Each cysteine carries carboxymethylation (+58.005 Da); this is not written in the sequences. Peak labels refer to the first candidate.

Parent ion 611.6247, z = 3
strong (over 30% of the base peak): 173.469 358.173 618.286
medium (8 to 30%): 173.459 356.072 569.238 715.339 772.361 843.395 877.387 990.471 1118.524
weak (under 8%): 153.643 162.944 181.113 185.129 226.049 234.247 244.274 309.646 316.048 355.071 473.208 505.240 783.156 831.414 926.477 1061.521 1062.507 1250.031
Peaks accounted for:
505.240 y5
618.286 y6 +P[+15.9949]
309.646 y6(2+)
715.339 y7 +P
358.173 y7(2+)
772.361 y8 +G
843.395 y9 +A
569.238 b6
877.387 b10
990.471 b11 +L
1061.521 b12 +A
1118.524 b13 +G
926.477 b11-CH4SO
185.129 internal-LA
Best candidate: GPP[+15.9949]GPM[+15.9949]GPPGLAGPP[+15.9949]GESGR, 10%; else GPP[+15.9949]GPMGPP[+15.9949]GLAGPP[+15.9949]GESGR, 10%; else GPP[+15.9949]GP[+15.9949]MGPPGLAGPP[+15.9949]GESGR, 5%; else GP[+15.9949]P[+15.9949]GPMGPPGLAGPP[+15.9949]GESGR, 5%
Localization is not certain.

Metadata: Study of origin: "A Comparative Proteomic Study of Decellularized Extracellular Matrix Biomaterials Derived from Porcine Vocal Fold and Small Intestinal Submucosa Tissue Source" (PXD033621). The sample was taken from Sus scrofa. Vocal fold dECM made by NaCl lysis, nuclease and isopropanol washes, then cryomilling. Lysates run as a single stacking gel band, reduced with DTT, alkylated with iodoacetic acid, trypsin digested. Nano-LC C18 3 h gradient, Orbitrap Fusion, HCD top speed. Conditions of this sample: material: vocal fold; treatment: native (not decellularized). Proteolytic enzyme: trypsin. What were the spectra measured on? Orbitrap Fusion.